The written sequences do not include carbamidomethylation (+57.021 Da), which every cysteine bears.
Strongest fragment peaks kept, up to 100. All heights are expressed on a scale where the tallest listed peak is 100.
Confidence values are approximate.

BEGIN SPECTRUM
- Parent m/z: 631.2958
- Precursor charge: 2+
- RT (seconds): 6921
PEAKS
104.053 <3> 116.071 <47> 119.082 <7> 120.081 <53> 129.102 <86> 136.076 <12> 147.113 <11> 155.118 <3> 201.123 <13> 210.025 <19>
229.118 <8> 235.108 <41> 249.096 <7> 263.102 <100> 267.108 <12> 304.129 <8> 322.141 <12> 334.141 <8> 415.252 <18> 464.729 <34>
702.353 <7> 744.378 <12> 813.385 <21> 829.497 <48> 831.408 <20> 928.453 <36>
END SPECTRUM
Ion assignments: 116.07 is y1 | 702.35 is y7 | 831.41 is y8 | 928.45 is y9 | 464.73 is y9^2+ | 263.10 is b2 | 334.14 is b3 | 813.39 is y8-H2O | 235.11 is a2 | 120.08 is immonium F
Proposed peptides:
1. FDAPEGGWSAKP [highly likely]
Modifications: none | Precursor error: -0.4 ppm | Share of listed intensity explained: 57% | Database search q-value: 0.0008 | From protein: Phytase-like protein (PP_4914, Q88DB3) | Species: Pseudomonas putida | Order taken from the database: F1-D2, G6-K11

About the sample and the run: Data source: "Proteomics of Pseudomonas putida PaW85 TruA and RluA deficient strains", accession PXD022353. This sample is of Pseudomonas putida KT2440 origin. Recorded for this sample: strain: PaW85 (KT2440 isogenic); material: whole cells; genotype: wild type; medium: M9 glucose + casamino acids; time: mid-log phase. Enzyme: trypsin. Which instrument? LTQ Orbitrap XL.